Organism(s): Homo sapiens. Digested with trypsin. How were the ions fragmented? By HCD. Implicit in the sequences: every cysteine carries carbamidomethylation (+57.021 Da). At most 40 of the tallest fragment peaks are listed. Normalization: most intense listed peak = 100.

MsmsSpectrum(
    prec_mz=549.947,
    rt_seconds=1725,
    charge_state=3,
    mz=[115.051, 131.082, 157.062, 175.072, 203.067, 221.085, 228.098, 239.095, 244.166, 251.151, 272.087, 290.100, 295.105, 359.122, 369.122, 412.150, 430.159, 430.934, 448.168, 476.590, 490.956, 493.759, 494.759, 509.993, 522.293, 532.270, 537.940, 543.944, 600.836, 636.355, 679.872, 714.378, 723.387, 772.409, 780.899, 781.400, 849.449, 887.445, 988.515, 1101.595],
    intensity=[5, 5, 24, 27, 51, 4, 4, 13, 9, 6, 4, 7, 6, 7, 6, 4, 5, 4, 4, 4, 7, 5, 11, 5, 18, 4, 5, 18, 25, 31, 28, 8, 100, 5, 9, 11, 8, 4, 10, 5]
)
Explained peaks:
y2: 244.166
y9: 988.515
y9^2: 494.759
y10: 1101.595
y11^2: 600.836
y12^2: 636.355
y13^2: 679.872
y14^2: 723.387
y15^2: 780.899
b2: 203.067
b3: 290.100
b5: 448.168
y14-18^2: 714.378
b3-18: 272.087
b4-18: 359.122
b5-18: 430.159
a2: 175.072
precursor-18^3: 543.944
y15^2 13C: 781.400
Match: SDSSAVLSETNNKAPK, probability 0.99
Theoretical neutral mass: 1646.8111 Da
Matched intensity: 72%
Protein: Uncharacterized protein C5orf34 (C5orf34, Q96MH7)
Protein positions: 155-170
Measured neutral mass: 1646.819 Da
Residues the ladder does not order: S8-A14, P15-K16